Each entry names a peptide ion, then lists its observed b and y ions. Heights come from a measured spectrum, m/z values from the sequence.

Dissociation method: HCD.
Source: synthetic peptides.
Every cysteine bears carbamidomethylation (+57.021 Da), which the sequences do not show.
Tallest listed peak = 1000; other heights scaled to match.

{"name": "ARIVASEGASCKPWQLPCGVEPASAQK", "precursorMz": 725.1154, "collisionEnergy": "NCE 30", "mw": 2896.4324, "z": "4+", "data": [[147.11,55,"y_1"],[228.15,35,"b_2"],[275.17,56,"y_2"],[301.17,130,"y_6 2+"],[341.23,12,"b_3"],[346.21,50,"y_3"],[364.21,16,"b_7 2+"],[392.72,37,"b_8 2+"],[428.24,78,"b_9 2+"],[433.24,88,"y_4"],[440.30,157,"b_4"],[471.75,19,"b_10 2+"],[504.28,52,"y_5"],[505.26,19,"b_14 3+"],[511.34,196,"b_5"],[523.75,49,"y_10 2+"],[547.94,42,"b_15 3+"],[572.28,1000,"y_11 2+"],[585.64,16,"b_16 3+"],[598.37,117,"b_6"],[601.33,801,"y_6"],[615.82,16,"b_12 2+"],[628.82,142,"y_12 2+"],[664.34,62,"b_13 2+"],[671.33,38,"b_18 3+"],[692.85,52,"y_13 2+"],[705.34,18,"y_19 3+"],[727.41,247,"b_7"],[730.37,324,"y_7"],[757.38,203,"b_14 2+"],[784.43,229,"b_8"],[796.38,16,"y_22 3+"],[821.41,386,"b_15 2+"],[822.41,208,"b_23 3+"],[829.44,101,"y_8"],[855.47,294,"b_9"],[877.95,507,"b_16 2+"],[886.46,364,"y_9"],[942.50,144,"b_10"],[1021.99,40,"y_18 2+"],[1035.01,91,"b_19 2+"],[1046.49,182,"y_10"],[1084.54,54,"b_20 2+"],[1102.53,162,"b_11"],[1143.55,628,"y_11"],[1149.06,35,"b_21 2+"],[1150.54,15,"y_21 2+"],[1230.63,98,"b_12"],[1256.63,19,"y_12"]]}

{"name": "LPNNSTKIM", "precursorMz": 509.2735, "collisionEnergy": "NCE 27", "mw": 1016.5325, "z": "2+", "data": [[150.06,133,"y_1"],[211.14,59,"b_2"],[263.14,124,"y_2"],[325.19,16,"b_3"],[378.21,129,"b_7 2+"],[391.24,25,"y_3"],[404.21,12,"y_7 2+"],[434.75,153,"b_8 2+"],[439.23,28,"b_4"],[452.73,1000,"y_8 2+"],[492.29,26,"y_4"],[526.26,22,"b_5"],[579.32,43,"y_5"],[627.31,47,"b_6"],[693.36,52,"y_6"],[755.40,249,"b_7"],[807.40,136,"y_7"],[868.49,52,"b_8"],[904.46,90,"y_8"]]}

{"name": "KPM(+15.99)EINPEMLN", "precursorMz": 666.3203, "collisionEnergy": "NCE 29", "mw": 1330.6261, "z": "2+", "data": [[133.06,827,"y_1"],[226.15,40,"b_2"],[246.14,679,"y_2"],[365.18,115,"b_6 2+"],[377.19,119,"y_3"],[413.71,184,"b_7 2+"],[478.23,580,"b_8 2+"],[502.23,48,"b_4"],[543.75,404,"b_9 2+"],[603.28,163,"y_5"],[615.32,128,"b_5"],[729.36,950,"b_6"],[955.46,1000,"b_8"],[1086.50,948,"b_9"],[1199.58,153,"b_10"]]}

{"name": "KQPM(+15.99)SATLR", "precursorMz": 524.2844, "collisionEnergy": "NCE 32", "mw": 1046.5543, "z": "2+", "data": [[175.12,129,"y_1"],[257.16,147,"b_2"],[288.20,34,"y_2"],[396.21,365,"y_7 2+"],[547.32,64,"y_5"],[694.36,26,"y_6"],[760.37,29,"b_7"],[791.41,1000,"y_7"],[919.47,55,"y_8"]]}

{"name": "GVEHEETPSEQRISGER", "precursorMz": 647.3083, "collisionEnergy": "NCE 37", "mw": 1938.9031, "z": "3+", "data": [[157.10,148,"b_2"],[175.12,356,"y_1"],[181.10,79,"y_3 2+"],[423.23,168,"y_7 2+"],[448.22,117,"y_4"],[561.30,125,"y_5"],[579.80,382,"y_10 2+"],[630.32,234,"y_11 2+"],[681.28,104,"b_6"],[694.84,450,"y_12 2+"],[759.36,1000,"y_13 2+"],[827.89,286,"y_14 2+"]]}

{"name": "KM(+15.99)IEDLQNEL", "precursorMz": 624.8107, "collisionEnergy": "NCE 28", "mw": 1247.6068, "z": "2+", "data": [[132.10,142,"y_1"],[261.14,70,"y_2"],[276.14,99,"b_2"],[317.15,28,"b_5 2+"],[373.69,120,"b_6 2+"],[375.19,200,"y_3"],[389.22,191,"b_3"],[437.72,146,"b_7 2+"],[494.74,287,"b_8 2+"],[503.25,48,"y_4"],[518.26,248,"b_4"],[559.26,477,"b_9 2+"],[633.29,722,"b_5"],[746.38,836,"b_6"],[860.40,20,"y_7"],[874.43,1000,"b_7"],[973.48,9,"y_8"],[988.48,463,"b_8"],[1117.52,156,"b_9"]]}

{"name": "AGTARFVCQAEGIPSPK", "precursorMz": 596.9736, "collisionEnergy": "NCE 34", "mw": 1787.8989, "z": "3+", "data": [[129.07,72,"b_2"],[147.11,72,"y_1"],[214.63,28,"y_4 2+"],[229.13,3,"b_5 2+"],[230.11,129,"b_3"],[244.17,675,"y_2"],[301.15,10,"b_4"],[331.20,129,"y_3"],[352.20,50,"b_7 2+"],[428.25,1000,"y_4"],[432.21,94,"b_8 2+"],[457.25,112,"b_5"],[496.24,77,"b_9 2+"],[531.76,52,"b_10 2+"],[541.33,60,"y_5"],[543.77,13,"y_10 2+"],[598.36,491,"y_6"],[604.32,142,"b_6"],[624.79,6,"b_12 2+"],[703.39,446,"b_7"],[727.40,479,"y_7"],[744.89,29,"y_13 2+"],[780.40,103,"y_14 2+"],[798.44,388,"y_8"],[821.90,9,"b_16 2+"],[830.93,52,"y_15 2+"],[859.44,57,"y_16 2+"],[863.42,210,"b_8"],[926.49,70,"y_9"],[991.48,109,"b_9"],[1062.51,52,"b_10"],[1086.52,37,"y_10"],[1191.56,6,"b_11"],[1248.58,53,"b_12"],[1332.66,5,"y_12"]]}

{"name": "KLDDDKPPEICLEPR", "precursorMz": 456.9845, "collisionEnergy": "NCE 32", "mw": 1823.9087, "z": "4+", "data": [[175.12,264,"y_1"],[242.19,49,"b_2"],[272.17,1000,"y_2"],[337.67,40,"y_5 2+"],[357.21,50,"b_3"],[401.21,250,"y_3"],[406.71,73,"b_7 2+"],[455.24,76,"b_8 2+"],[472.24,51,"b_4"],[514.30,468,"y_4"],[519.76,399,"b_9 2+"],[576.30,265,"b_10 2+"],[587.27,50,"b_5"],[656.32,94,"b_11 2+"],[674.33,267,"y_5"],[715.36,40,"b_6"],[787.41,34,"y_6"]]}

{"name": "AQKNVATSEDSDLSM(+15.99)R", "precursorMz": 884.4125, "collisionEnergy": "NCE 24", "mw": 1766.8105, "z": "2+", "data": [[175.12,49,"y_1"],[200.10,233,"b_2"],[328.20,142,"b_3"],[409.19,105,"y_3"],[442.24,228,"b_4"],[522.27,221,"y_4"],[541.31,601,"b_5"],[612.35,285,"b_6"],[637.30,41,"y_5"],[713.39,177,"b_7"],[724.33,272,"y_6"],[784.86,996,"y_14 2+"],[800.43,51,"b_8"],[839.36,186,"y_7"],[848.89,50,"y_15 2+"],[929.47,69,"b_9"],[968.40,165,"y_8"],[1044.50,203,"b_10"],[1055.43,469,"y_9"],[1156.48,576,"y_10"],[1227.52,1000,"y_11"],[1246.55,196,"b_12"],[1326.58,254,"y_12"],[1359.64,81,"b_13"],[1440.63,474,"y_13"],[1568.72,72,"y_14"],[1593.71,59,"b_15"]]}

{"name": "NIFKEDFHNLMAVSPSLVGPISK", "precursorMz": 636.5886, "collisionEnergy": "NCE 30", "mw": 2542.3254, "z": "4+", "data": [[147.11,202,"y_1"],[228.13,322,"b_2"],[234.14,215,"y_2"],[300.69,70,"y_6 2+"],[375.20,108,"b_3"],[444.28,249,"y_4"],[449.27,405,"y_9 2+"],[492.79,85,"y_10 2+"],[501.30,1000,"y_5"],[549.60,66,"b_14 3+"],[573.27,179,"b_9 2+"],[600.37,819,"y_6"],[629.81,253,"b_10 2+"],[632.34,57,"b_5"],[695.33,300,"b_11 2+"],[713.46,328,"y_7"],[730.85,622,"b_12 2+"],[747.37,101,"b_6"],[780.39,483,"b_13 2+"],[800.49,337,"y_8"],[823.90,372,"b_14 2+"],[897.54,277,"y_9"],[915.95,99,"b_16 2+"]]}